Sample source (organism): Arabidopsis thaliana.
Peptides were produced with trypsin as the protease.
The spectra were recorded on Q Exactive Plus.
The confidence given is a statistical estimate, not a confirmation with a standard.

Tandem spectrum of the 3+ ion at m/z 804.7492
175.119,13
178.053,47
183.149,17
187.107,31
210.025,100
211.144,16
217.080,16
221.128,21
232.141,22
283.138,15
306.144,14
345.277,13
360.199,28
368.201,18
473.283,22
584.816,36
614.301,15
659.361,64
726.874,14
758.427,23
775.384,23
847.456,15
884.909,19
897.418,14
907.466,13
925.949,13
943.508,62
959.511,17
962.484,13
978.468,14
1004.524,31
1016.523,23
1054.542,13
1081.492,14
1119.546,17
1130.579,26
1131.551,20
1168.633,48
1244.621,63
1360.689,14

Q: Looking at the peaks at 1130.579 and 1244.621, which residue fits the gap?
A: Peak-to-peak difference 114.042; matches asparagine (N), residue mass 114.043.

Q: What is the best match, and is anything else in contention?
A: NPRPFYLAGNNPQGQVWLQGR
Certainty: high

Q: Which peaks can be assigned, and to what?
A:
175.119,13 y1
178.053,47 n/a
183.149,17 n/a
187.107,31 n/a
210.025,100 n/a
211.144,16 n/a
217.080,16 n/a
221.128,21 n/a
232.141,22 y2
283.138,15 int(PQG)
306.144,14 n/a
345.277,13 n/a
360.199,28 y3
368.201,18 b3
473.283,22 y4
584.816,36 y10++
614.301,15 b11-NH3++
659.361,64 y5
726.874,14 n/a
758.427,23 y6
775.384,23 b6
847.456,15 n/a
884.909,19 n/a
897.418,14 n/a
907.466,13 n/a
925.949,13 n/a
943.508,62 y8
959.511,17 b8
962.484,13 n/a
978.468,14 n/a
1004.524,31 n/a
1016.523,23 b9
1054.542,13 y9-NH3
1081.492,14 n/a
1119.546,17 b20++
1130.579,26 b10
1131.551,20 n/a
1168.633,48 y10
1244.621,63 b11
1360.689,14 n/a

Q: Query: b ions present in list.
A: b3, b6, b8, b9, b10, b11 and b20.

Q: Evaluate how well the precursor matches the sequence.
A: Theoretical m/z = 804.7488, thus error = +0.4 ppm.

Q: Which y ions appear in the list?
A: y1, y2, y3, y4, y5, y6, y8 and y10.